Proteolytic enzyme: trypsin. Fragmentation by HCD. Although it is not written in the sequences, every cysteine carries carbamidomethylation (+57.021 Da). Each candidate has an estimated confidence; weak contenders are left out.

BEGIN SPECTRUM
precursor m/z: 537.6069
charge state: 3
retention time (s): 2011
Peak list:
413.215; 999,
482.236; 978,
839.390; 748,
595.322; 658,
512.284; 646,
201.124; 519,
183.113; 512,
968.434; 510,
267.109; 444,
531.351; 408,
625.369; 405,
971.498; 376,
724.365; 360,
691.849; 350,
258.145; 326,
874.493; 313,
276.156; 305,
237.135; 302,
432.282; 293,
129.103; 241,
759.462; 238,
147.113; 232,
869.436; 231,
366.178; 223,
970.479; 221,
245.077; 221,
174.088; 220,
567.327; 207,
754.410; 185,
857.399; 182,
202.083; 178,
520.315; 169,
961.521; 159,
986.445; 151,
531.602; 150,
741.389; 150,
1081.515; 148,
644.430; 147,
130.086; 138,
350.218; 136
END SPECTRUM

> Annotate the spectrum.
129.103 y1-H2O
130.086 y1-NH3
147.113 y1
201.124 a2
237.135 int VH
245.077 int ED
258.145 y2-H2O
267.109 int HE
276.156 y2
350.218 int LVH
366.178 int VHE
413.215 y3
482.236 b4-H2O
512.284 y4
531.602 p-H2O+++
595.322 b5-H2O
625.369 y5
691.849 y11++
724.365 b6-H2O
741.389 y12++
754.410 y6
839.390 b7-H2O
857.399 b7
869.436 y7
968.434 b8-H2O
986.445 b8
1081.515 b9-H2O

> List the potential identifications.
EVDRLEDELVHEK
Confidence: confident, 99%
Probable co-eluting peptide: NSDDIVTALK, 2+, precursor 538.29. Ions: b2 202.083, y4 432.282, y5 531.351, y6 644.430, y7 759.462, y8 874.493, y9 961.521